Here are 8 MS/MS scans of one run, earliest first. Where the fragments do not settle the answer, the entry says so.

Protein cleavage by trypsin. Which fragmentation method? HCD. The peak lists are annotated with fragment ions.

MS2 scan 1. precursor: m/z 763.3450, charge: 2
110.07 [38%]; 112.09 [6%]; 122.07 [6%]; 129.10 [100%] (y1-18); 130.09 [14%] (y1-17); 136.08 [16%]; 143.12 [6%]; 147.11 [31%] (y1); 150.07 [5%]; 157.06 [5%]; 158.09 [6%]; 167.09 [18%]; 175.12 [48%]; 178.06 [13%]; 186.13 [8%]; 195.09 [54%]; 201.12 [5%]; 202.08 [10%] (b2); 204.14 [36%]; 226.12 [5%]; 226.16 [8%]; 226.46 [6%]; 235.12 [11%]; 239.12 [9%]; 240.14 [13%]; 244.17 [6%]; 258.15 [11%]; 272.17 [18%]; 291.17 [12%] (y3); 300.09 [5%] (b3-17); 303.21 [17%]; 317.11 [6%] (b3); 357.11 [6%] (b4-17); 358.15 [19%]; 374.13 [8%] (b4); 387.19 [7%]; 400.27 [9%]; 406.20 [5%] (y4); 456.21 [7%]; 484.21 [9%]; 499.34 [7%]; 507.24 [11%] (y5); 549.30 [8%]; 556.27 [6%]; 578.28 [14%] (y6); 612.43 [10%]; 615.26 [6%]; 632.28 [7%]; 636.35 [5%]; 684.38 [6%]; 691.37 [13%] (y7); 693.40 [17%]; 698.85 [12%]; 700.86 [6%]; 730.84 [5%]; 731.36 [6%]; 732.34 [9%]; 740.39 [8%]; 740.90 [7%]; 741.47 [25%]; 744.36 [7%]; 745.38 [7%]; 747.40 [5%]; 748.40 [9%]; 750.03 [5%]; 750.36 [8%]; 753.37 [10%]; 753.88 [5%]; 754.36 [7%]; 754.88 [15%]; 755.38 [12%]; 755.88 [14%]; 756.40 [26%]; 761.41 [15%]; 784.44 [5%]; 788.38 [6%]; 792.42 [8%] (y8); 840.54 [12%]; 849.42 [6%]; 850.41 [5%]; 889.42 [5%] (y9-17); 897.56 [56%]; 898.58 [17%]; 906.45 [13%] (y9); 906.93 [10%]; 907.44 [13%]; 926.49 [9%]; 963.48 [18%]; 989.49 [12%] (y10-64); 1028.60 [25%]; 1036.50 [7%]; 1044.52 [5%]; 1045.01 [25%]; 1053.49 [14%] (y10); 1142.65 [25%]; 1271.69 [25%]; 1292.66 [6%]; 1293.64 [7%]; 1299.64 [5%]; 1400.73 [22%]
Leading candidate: SNN(deam)GVM(ox)NTLATDGSK (80%); alternatively SN(deam)NGVM(ox)NTLATDGSK (10%)

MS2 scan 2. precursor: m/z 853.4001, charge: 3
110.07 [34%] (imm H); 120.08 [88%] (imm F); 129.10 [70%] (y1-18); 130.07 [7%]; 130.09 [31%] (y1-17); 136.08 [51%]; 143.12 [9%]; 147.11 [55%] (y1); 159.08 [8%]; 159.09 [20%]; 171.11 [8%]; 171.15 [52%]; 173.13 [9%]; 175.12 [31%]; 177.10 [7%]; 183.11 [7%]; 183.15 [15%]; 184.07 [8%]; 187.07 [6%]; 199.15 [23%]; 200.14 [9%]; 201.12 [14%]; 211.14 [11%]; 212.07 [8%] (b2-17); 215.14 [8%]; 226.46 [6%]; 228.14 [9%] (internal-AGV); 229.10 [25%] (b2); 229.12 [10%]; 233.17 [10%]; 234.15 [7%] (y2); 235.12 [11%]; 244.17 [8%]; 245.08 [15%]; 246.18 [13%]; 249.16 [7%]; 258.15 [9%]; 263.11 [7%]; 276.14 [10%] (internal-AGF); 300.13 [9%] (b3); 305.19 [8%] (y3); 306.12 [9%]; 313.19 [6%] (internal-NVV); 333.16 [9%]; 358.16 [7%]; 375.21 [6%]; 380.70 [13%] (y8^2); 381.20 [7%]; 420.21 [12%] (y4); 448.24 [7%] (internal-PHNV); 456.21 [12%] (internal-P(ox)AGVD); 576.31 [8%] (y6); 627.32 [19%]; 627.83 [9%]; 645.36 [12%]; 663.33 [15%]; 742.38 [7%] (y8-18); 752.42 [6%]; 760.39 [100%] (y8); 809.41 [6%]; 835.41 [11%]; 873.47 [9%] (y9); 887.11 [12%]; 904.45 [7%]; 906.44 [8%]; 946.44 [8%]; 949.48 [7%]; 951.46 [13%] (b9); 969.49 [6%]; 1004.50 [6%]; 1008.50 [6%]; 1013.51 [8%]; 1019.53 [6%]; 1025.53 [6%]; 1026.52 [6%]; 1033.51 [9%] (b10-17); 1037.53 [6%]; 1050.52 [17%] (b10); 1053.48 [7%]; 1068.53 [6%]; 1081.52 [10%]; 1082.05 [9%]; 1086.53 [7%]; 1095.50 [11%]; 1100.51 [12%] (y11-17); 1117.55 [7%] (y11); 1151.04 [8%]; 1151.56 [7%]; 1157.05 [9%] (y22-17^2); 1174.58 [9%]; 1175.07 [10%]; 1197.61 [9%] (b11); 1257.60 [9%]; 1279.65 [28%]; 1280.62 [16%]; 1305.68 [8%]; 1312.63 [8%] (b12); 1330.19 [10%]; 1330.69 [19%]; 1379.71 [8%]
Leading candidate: NNAGFPHNVVFDEDEIP(ox)AGVDASK (50%); alternatively other (50%)

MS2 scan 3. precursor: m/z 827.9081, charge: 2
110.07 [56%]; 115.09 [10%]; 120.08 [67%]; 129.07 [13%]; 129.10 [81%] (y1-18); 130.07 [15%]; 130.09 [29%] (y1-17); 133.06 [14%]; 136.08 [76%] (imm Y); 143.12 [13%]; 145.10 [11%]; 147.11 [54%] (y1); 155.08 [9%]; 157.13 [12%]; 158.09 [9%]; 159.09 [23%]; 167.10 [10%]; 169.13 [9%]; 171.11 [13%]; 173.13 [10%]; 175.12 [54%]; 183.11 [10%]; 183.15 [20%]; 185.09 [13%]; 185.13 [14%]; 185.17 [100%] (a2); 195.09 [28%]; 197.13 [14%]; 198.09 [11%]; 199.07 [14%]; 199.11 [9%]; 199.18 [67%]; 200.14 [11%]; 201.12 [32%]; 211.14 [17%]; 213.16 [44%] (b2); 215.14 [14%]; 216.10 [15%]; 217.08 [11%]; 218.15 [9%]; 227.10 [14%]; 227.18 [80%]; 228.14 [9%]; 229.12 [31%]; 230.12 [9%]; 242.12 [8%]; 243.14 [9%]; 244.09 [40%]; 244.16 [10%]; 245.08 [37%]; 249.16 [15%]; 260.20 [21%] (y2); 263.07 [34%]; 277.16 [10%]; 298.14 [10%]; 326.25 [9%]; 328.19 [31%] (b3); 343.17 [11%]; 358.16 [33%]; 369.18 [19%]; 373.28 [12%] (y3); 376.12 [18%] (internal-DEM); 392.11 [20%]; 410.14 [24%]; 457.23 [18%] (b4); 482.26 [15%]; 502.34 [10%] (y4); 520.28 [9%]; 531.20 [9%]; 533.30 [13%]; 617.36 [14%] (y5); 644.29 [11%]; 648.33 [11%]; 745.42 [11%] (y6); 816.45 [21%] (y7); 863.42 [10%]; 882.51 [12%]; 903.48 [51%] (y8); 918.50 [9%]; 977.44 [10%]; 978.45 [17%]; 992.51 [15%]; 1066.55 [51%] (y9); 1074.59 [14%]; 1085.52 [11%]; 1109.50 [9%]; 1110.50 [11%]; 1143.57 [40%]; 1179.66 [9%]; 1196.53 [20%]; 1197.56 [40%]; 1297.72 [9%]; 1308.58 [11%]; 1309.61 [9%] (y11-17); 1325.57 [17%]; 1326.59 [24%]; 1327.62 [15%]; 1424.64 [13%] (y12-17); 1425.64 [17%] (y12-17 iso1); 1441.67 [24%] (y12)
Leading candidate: VLDEMYSAQDELIK picked at isotope +1 (99%)
Molecular formula: C72H116N16O26S

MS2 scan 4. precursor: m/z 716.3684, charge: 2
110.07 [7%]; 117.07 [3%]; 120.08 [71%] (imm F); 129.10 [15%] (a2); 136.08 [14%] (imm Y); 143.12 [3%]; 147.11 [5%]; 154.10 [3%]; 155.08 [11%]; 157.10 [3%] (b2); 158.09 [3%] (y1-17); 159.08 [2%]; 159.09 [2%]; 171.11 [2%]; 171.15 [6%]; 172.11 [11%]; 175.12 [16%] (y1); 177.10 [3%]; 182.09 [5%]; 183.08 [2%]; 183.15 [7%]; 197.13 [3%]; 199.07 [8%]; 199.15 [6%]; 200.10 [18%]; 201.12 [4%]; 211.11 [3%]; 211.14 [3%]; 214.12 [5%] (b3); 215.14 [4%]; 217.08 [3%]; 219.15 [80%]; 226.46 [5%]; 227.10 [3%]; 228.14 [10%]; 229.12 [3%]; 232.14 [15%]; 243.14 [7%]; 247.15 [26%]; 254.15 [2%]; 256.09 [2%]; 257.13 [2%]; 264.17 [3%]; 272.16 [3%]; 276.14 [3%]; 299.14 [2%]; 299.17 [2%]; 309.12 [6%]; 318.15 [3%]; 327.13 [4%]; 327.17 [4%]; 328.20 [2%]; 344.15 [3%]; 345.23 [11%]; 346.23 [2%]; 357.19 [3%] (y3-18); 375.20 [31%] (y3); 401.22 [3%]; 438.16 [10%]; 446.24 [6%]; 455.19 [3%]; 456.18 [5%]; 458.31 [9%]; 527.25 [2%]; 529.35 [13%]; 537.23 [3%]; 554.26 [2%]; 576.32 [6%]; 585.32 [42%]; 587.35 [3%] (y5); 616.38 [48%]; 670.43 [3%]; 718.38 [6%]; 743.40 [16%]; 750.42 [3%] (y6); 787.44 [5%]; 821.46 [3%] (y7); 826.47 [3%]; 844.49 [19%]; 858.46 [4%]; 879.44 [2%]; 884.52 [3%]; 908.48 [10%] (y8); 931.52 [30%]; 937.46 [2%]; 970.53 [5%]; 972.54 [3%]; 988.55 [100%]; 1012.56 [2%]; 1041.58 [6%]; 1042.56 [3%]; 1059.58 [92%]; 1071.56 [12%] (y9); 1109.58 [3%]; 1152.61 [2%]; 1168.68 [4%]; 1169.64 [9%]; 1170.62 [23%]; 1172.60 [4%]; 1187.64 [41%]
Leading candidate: GVGFYSAYLVAER (85%); alternatively other (15%)
Molecular formula: C67H98N16O19

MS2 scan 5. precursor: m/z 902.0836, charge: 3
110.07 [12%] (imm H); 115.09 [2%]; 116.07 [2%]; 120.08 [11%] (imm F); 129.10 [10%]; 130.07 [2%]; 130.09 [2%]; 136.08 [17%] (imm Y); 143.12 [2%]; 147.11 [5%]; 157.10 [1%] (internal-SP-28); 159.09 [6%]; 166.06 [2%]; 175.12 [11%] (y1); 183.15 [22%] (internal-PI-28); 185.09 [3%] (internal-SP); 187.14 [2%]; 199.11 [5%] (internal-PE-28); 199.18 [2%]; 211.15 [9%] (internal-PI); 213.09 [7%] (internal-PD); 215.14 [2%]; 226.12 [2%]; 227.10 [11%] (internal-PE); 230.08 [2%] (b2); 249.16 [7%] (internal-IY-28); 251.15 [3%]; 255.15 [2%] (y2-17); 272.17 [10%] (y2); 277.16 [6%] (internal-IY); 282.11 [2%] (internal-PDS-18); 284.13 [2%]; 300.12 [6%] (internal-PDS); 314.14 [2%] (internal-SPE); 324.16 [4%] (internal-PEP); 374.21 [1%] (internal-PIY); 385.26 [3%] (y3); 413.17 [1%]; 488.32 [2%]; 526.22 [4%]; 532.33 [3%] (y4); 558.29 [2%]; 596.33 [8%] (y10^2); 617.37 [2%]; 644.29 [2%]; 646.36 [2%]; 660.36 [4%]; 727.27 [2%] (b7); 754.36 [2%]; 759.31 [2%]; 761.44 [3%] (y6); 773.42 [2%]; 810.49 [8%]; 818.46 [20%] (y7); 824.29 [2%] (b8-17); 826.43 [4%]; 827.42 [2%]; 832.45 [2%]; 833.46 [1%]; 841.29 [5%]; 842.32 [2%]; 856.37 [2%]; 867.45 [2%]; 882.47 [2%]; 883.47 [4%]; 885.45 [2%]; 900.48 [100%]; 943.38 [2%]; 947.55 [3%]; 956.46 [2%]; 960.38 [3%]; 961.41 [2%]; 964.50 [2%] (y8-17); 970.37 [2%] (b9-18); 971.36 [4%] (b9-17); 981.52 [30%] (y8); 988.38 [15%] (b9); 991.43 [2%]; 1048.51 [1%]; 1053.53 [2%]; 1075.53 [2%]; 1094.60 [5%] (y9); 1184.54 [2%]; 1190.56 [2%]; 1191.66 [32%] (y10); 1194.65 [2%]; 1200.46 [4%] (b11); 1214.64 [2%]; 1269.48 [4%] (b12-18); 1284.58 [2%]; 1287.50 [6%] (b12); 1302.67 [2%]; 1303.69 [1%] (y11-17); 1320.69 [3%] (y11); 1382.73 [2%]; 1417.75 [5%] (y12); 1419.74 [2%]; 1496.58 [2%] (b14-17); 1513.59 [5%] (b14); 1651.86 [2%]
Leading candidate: NDN(deam)SHGTNFPDSPEPIYGTQFLPR (75%); alternatively NDNSHGTN(deam)FPDSPEPIYGTQFLPR (10%); alternatively N(deam)DNSHGTNFPDSPEPIYGTQFLPR (5%)
The site of the modification is ambiguous.

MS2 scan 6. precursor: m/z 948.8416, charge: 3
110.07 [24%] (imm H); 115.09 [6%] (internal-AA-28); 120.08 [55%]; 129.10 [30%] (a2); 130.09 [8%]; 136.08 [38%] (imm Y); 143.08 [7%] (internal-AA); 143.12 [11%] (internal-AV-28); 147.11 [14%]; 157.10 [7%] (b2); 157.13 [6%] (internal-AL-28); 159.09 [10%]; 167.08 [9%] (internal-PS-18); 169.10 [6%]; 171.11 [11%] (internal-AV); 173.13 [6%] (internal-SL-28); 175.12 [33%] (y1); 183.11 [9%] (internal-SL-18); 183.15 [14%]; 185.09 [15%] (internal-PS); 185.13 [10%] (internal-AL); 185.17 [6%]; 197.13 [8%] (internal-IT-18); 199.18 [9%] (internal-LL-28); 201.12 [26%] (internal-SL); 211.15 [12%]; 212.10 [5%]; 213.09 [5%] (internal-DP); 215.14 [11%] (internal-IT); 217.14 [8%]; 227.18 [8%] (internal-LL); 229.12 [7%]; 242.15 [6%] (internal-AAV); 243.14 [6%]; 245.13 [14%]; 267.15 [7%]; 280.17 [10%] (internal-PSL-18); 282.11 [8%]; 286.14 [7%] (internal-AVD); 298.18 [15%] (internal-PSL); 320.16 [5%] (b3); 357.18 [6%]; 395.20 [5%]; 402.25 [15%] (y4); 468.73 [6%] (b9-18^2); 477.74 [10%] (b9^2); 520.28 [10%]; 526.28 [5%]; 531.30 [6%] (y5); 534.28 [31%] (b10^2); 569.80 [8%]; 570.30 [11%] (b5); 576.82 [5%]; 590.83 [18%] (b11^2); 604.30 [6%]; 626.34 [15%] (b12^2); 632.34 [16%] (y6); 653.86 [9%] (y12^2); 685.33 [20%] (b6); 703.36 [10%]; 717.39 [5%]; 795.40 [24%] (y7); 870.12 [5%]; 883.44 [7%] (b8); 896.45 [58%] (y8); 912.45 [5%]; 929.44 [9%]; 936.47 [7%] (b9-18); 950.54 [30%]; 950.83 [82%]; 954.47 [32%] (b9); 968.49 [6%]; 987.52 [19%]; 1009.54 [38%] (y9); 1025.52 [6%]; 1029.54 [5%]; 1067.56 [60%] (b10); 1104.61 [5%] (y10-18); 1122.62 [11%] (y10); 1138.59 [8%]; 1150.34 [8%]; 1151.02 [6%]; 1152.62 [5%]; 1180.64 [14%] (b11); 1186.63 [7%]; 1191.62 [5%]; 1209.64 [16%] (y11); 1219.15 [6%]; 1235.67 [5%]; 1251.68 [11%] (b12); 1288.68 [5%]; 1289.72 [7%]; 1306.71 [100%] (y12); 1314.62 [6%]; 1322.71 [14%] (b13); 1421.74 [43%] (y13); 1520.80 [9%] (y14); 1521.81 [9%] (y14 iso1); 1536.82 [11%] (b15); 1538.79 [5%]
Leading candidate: GVYLHDPTALLAAVDPSLITYTEGAVR picked at isotope +2 (99%)
Molecular formula: C129H204N32O40

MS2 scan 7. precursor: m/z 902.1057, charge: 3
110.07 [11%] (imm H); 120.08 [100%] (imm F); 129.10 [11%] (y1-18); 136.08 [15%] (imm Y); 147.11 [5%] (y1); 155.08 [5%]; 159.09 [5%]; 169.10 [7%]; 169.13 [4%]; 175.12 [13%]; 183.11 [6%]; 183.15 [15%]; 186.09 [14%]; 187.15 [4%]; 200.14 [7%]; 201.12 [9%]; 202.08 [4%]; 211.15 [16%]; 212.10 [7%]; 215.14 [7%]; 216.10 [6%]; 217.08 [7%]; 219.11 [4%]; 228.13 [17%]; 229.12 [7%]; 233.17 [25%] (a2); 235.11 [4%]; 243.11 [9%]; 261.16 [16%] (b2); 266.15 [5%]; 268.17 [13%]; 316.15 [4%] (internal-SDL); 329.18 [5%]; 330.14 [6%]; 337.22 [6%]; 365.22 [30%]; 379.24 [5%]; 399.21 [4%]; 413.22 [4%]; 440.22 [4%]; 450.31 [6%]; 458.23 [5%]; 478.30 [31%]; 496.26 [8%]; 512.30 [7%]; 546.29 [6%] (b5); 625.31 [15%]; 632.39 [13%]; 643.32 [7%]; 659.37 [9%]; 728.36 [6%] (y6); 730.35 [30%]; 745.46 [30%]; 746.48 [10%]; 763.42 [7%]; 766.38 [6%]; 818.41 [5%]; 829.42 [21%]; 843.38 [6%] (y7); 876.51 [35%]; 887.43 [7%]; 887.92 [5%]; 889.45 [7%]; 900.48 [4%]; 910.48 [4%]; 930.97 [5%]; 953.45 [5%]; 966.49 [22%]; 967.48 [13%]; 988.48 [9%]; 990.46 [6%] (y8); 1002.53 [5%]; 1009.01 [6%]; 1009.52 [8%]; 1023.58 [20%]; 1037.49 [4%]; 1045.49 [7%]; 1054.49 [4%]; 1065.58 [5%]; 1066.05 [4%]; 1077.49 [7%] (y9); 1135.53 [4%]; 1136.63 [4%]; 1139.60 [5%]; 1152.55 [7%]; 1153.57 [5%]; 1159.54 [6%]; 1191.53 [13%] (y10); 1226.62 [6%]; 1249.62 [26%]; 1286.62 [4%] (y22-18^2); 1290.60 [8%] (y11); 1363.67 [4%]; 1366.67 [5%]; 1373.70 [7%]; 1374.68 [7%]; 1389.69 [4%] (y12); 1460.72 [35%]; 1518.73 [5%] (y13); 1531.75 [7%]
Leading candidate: LFSPTTYFVEEVVNSFDESDLHK picked at isotope +1 (90%)
Molecular formula: C124H179N27O41

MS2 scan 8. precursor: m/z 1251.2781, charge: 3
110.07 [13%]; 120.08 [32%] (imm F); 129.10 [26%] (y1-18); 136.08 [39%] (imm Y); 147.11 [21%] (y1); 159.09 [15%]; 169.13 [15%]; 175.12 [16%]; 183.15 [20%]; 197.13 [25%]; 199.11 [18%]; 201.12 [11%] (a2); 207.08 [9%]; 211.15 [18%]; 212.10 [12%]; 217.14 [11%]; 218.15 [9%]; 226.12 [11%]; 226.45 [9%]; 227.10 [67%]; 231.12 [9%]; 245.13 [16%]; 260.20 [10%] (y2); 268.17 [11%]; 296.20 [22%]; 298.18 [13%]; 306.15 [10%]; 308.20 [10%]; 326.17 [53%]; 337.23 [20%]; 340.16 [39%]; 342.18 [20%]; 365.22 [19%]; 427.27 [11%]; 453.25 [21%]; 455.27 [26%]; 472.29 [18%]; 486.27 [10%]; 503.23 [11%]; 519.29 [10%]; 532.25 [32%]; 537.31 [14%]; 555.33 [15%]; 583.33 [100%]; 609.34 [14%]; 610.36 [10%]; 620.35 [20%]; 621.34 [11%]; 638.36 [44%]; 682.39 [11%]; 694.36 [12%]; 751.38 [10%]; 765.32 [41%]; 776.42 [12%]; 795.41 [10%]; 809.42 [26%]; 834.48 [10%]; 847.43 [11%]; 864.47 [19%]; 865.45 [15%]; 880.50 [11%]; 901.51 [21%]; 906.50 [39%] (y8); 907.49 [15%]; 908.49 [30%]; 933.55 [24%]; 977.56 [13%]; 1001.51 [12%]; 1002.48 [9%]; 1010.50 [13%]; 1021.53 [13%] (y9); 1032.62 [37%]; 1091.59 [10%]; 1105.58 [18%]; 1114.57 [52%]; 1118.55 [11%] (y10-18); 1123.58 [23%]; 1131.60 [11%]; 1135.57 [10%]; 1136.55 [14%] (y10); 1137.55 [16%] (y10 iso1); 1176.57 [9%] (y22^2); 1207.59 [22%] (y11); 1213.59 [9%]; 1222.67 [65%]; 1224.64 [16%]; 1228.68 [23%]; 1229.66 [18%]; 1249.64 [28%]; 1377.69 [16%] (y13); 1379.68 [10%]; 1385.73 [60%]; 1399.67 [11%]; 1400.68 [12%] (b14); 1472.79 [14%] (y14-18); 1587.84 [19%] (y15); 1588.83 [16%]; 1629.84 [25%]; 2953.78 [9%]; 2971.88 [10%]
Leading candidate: IN(deam)GLPGVGEGNDLYPGGQYFDPLGLADDPTTFAELK (55%); alternatively INGLPGVGEGNDLYPGGQYFDPLGLADDPTTFAELK picked at isotope +1 (25%); alternatively INGLPGVGEGN(deam)DLYPGGQYFDPLGLADDPTTFAELK (10%)
The 1 Da shift has two readings: isotope or deamidation.